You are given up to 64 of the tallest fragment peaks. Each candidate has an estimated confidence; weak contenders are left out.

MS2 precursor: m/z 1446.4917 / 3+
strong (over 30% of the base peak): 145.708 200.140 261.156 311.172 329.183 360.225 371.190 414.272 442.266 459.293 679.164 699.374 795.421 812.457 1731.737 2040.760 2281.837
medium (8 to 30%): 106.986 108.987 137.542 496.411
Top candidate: ITNIQEILPVLEQVVQQGKPLLLIAEDVEGEALATLVVNK (toss-up)
Peaks accounted for: 261.16 y2, 311.17 b3-H2O, 329.18 b3, 360.23 y3, 414.27 a4, 442.27 b4, 459.29 y4, 699.37 b6, 795.42 b7-NH3, 812.46 b7

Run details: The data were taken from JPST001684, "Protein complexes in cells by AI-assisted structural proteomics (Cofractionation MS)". Derived from Bacillus subtilis subsp. subtilis str. 168. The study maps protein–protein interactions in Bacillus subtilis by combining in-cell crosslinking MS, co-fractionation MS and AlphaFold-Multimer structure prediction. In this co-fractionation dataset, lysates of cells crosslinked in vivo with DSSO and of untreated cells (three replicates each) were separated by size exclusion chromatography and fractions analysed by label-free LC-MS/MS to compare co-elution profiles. Conditions of this sample: strain: 168. Peptides were generated by digestion with trypsin. Acquired on Q Exactive.